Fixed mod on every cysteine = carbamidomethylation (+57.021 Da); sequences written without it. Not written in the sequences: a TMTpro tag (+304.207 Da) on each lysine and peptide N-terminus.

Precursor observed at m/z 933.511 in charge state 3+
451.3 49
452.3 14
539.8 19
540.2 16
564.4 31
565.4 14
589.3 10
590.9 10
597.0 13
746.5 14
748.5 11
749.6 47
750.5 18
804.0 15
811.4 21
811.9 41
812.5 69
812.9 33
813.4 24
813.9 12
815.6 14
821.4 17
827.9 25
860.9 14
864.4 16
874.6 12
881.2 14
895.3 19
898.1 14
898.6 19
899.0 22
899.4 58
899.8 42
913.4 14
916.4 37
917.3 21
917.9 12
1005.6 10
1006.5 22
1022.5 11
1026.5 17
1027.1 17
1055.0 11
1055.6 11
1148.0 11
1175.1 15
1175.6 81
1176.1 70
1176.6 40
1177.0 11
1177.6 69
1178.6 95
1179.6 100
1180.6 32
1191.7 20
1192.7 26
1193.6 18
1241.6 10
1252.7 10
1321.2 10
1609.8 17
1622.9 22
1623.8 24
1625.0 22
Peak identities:
  451.3 y1
  452.3 y1 isotope
  564.4 y2
  565.4 y2 isotope
  589.3 b10++
  748.5 b5
  749.6 y4
  750.5 y4 isotope
  811.9 y11++
  860.9 y12++
  1005.6 y6
  1026.5 y16++
  1177.6 b10
  1191.7 y7
ID: MAGLADSAGVPFSVWQQGQLK (90%)
Modified residues: only the fixed ones; Theoretical neutral mass: 2797.5082 Da; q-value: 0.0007; Species: Streptomyces formicae; Order taken from the database: M1-A5, D6-G9, P11-V14, G18-Q19

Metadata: The sample was sourced from Streptomyces formicae. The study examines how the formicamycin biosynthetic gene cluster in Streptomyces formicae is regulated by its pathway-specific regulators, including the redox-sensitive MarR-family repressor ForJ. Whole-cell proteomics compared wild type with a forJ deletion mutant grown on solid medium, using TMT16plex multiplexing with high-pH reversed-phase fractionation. The sample: material: whole-cell biomass; medium: SFM agar; time: 5 days growth. Digestion: trypsin. MS instrument: Orbitrap Eclipse | fragmentation: CID. Expect fragment mass errors of up to 0.5 m/z.